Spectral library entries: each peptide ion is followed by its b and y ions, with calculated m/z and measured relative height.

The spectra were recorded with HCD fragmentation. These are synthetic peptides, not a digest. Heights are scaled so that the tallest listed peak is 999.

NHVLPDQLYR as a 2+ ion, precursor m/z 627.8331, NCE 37
	175.119 : 129 (y1)
	252.109 : 999 (b2)
	338.182 : 35 (y2)
	351.178 : 410 (b3)
	396.206 : 11 (y6²⁺)
	451.266 : 23 (y3)
	464.262 : 40 (b4)
	561.314 : 31 (b5)
	570.812 : 12 (y9²⁺)
	579.325 : 407 (y4)
	676.341 : 6 (b6)
	694.352 : 45 (y5)
	791.405 : 586 (y6)
	804.400 : 5 (b7)
	904.489 : 475 (y7)
	917.484 : 2 (b8)
	1003.557 : 333 (y8)

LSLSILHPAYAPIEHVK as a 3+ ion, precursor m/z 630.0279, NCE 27
	147.113 : 11 (y1)
	201.123 : 523 (b2)
	246.181 : 23 (y2)
	314.207 : 39 (b3)
	361.713 : 161 (y6²⁺)
	382.737 : 6 (b7²⁺)
	383.240 : 102 (y3)
	397.232 : 25 (y7²⁺)
	401.239 : 48 (b4)
	466.782 : 10 (b9²⁺)
	512.283 : 25 (y4)
	514.324 : 23 (b5)
	548.313 : 20 (b10²⁺)
	562.809 : 118 (y10²⁺)
	583.832 : 11 (b11²⁺)
	625.367 : 19 (y5)
	627.408 : 5 (b6)
	631.338 : 188 (y11²⁺)
	687.880 : 128 (y12²⁺)
	722.420 : 219 (y6)
	744.422 : 182 (y13²⁺)
	764.466 : 27 (b7)
	787.938 : 902 (y14²⁺)
	793.457 : 52 (y7)
	821.951 : 6 (b15²⁺)
	844.480 : 999 (y15²⁺)
	871.485 : 9 (b16²⁺)
	887.996 : 902 (y16²⁺)
	932.556 : 9 (b9)
	956.520 : 47 (y8)
	1027.557 : 24 (y9)
	1095.620 : 15 (b10)
	1124.610 : 381 (y10)
	1166.657 : 27 (b11)
	1261.669 : 36 (y11)
	1374.753 : 5 (y12)

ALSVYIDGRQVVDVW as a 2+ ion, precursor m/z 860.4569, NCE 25
	185.128 : 180 (b2)
	205.097 : 791 (y1)
	272.160 : 224 (b3)
	304.166 : 370 (y2)
	371.229 : 169 (b4)
	419.193 : 88 (y3)
	488.267 : 41 (b9²⁺)
	518.261 : 89 (y4)
	534.292 : 216 (b5)
	552.296 : 265 (b10²⁺)
	601.830 : 352 (b11²⁺)
	617.329 : 64 (y5)
	647.376 : 84 (b6)
	651.364 : 106 (b12²⁺)
	708.878 : 999 (b13²⁺)
	758.412 : 88 (b14²⁺)
	762.403 : 70 (b7)
	958.510 : 189 (y8)
	975.526 : 87 (b9)
	1073.537 : 320 (y9)
	1103.584 : 132 (b10)
	1186.621 : 343 (y10)
	1202.653 : 403 (b11)
	1301.721 : 551 (b12)
	1349.685 : 377 (y11)
	1416.748 : 552 (b13)
	1515.817 : 224 (b14)
	1535.785 : 45 (y13)

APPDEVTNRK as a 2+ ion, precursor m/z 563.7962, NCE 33
	147.113 : 41 (y1)
	169.097 : 290 (b2)
	479.751 : 251 (y8²⁺)
	518.305 : 30 (y4)
	528.278 : 988 (y9²⁺)
	617.373 : 40 (y5)
	746.416 : 104 (y6)
	861.442 : 62 (y7)
	958.495 : 999 (y8)

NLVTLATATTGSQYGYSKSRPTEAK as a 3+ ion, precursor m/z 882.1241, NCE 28
	147.113 : 139 (y1)
	228.134 : 427 (b2)
	327.203 : 444 (b3)
	428.250 : 170 (b4)
	829.910 : 214 (y15²⁺)
	880.434 : 133 (y16²⁺)
	930.958 : 253 (y17²⁺)
	966.477 : 386 (y18²⁺)
	1017.000 : 559 (y19²⁺)
	1052.519 : 594 (y20²⁺)
	1099.066 : 90 (b21²⁺)
	1109.061 : 229 (y21²⁺)
	1159.585 : 999 (y22²⁺)
	1209.119 : 279 (y23²⁺)
	1386.701 : 107 (y12)

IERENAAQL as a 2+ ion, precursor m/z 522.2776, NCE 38
	132.102 : 309 (y1)
	243.134 : 548 (b2)
	260.160 : 71 (y2)
	321.664 : 123 (b5²⁺)
	357.182 : 128 (b6²⁺)
	399.235 : 98 (b3)
	528.278 : 65 (b4)
	642.321 : 462 (b5)
	713.358 : 999 (b6)
	784.395 : 988 (b7)
	801.421 : 142 (y7)
	912.453 : 232 (b8)
	930.464 : 57 (y8)

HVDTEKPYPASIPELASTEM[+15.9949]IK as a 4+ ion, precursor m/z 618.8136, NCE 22
	147.113 : 27 (y1)
	237.135 : 24 (b2)
	260.197 : 22 (y2)
	319.165 : 30 (y5²⁺)
	362.681 : 46 (y6²⁺)
	380.189 : 50 (b10³⁺)
	398.199 : 68 (y7²⁺)
	407.232 : 21 (y3)
	446.894 : 23 (b12³⁺)
	454.742 : 63 (y8²⁺)
	479.245 : 75 (b13³⁺)
	485.735 : 29 (b8²⁺)
	522.260 : 83 (b14³⁺)
	536.275 : 99 (y4)
	559.954 : 232 (b15³⁺)
	567.789 : 648 (y10²⁺)
	583.633 : 291 (b16³⁺)
	612.644 : 148 (b17³⁺)
	613.296 : 354 (b11²⁺)
	637.323 : 153 (y5)
	669.838 : 895 (b12²⁺)
	689.341 : 31 (b19³⁺)
	724.355 : 541 (y6)
	782.886 : 999 (b14²⁺)
	795.392 : 356 (y7)
	807.400 : 58 (b7)
	839.428 : 277 (b15²⁺)
	874.946 : 87 (b16²⁺)
	908.476 : 108 (y8)
	1134.571 : 67 (y10)